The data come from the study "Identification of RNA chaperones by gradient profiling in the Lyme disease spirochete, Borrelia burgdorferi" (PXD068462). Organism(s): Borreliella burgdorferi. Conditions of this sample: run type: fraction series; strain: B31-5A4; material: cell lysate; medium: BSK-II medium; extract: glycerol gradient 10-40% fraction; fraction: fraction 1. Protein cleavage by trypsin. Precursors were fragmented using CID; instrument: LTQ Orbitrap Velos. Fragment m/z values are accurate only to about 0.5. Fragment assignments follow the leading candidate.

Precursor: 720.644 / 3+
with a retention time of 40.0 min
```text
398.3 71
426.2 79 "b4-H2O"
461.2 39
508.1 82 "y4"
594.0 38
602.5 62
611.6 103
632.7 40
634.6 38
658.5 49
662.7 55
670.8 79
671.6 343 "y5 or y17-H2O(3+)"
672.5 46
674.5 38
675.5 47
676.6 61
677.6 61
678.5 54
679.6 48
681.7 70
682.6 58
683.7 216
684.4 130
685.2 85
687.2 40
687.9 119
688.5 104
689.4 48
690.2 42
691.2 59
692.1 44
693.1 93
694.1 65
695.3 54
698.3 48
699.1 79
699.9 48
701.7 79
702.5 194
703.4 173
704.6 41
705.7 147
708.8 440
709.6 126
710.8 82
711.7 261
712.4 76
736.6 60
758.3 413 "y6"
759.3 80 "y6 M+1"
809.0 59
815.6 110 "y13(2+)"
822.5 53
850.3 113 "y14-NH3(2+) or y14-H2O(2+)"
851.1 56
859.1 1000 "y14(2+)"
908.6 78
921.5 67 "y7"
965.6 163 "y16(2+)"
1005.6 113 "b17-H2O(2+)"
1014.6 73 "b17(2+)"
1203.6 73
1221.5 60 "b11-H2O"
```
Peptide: ETNVSDSYNKTYSYC[Carbamidomethyl]KSN, 99%
Calculated mass: 2158.9113 Da
Protein: Uncharacterized lipoprotein BBF20 (BB_F20, O51025)
Species: Borreliella burgdorferi
Order not shown by the fragments: E1-T2, N3-V4, D6-T11, S13-Y14, C15-S17